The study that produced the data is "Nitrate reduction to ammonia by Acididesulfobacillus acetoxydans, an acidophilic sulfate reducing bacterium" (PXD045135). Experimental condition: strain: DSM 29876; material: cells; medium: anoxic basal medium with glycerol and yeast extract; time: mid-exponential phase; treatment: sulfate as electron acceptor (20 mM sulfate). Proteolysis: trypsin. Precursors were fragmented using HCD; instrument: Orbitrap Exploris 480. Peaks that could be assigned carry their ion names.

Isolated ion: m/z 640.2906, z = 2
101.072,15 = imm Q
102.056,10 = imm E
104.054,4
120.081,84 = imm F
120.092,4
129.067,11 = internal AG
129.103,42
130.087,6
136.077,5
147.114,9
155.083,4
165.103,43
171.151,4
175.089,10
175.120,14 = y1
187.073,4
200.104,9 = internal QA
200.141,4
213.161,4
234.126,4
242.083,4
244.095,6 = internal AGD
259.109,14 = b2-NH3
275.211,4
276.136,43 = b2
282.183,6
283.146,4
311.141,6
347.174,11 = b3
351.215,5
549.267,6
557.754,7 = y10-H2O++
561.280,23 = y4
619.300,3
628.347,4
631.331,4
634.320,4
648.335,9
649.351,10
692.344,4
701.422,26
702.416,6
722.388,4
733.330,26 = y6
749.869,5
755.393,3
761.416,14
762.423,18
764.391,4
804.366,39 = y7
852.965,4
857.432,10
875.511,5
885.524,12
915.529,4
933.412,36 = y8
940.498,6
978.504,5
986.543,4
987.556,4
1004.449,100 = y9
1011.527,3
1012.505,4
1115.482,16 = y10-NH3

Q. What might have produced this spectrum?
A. FQAEAGDWAER
Conf.: 0.99